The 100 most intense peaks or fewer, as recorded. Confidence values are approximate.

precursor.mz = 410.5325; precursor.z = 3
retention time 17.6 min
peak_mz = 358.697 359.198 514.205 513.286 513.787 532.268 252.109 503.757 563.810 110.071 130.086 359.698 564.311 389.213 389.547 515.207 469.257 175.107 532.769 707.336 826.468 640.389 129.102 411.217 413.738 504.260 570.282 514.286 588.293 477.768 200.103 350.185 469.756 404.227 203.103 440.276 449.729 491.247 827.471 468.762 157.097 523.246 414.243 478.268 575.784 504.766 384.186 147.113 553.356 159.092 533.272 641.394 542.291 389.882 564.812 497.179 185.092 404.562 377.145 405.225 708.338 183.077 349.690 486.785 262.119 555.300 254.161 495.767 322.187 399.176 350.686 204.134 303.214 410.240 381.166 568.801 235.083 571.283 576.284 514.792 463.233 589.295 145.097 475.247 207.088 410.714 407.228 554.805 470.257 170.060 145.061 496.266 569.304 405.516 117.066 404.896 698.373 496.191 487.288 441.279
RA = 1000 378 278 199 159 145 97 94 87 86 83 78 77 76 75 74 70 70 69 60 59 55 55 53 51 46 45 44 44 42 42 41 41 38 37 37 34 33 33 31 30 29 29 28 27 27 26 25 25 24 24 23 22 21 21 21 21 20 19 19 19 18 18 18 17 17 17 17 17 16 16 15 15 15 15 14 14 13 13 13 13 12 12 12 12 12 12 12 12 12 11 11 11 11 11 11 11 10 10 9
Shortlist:
1. HNFDPRVC(+57.02)GK, probability 99%
Modifications: carbamidomethylation on C8
Formula: C52H80N18O15S
Calculated monoisotopic mass: 1228.5771 Da
Bond coverage: 6 of 9
Measured neutral mass: 1228.576 Da
Residues the ladder does not order: H1-N2, P5-R6, V7-C8
Annotation:
110.071 → imm. H
129.102 → y1-H2O
130.086 → y1-NH3
147.113 → y1
204.134 → y2
235.083 → b2-NH3
252.109 → b2
254.161 → internal PR
262.119 → internal NF
350.185 → y6-NH3++
350.686 → y6-NH3++ iso1
358.697 → y6++
359.198 → y6++ iso1
359.698 → y6++ iso2
377.145 → internal NFD
381.166 → b3-H2O
384.186 → b6++
399.176 → b3
463.233 → y4
496.191 → b4-H2O
497.179 → b4-NH3
514.205 → b4
515.207 → b4 iso1
570.282 → internal PRVC(+57.02)G
571.283 → internal PRVC(+57.02)G iso1

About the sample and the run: Fragmentation used: HCD. The sample consists of synthetic peptides.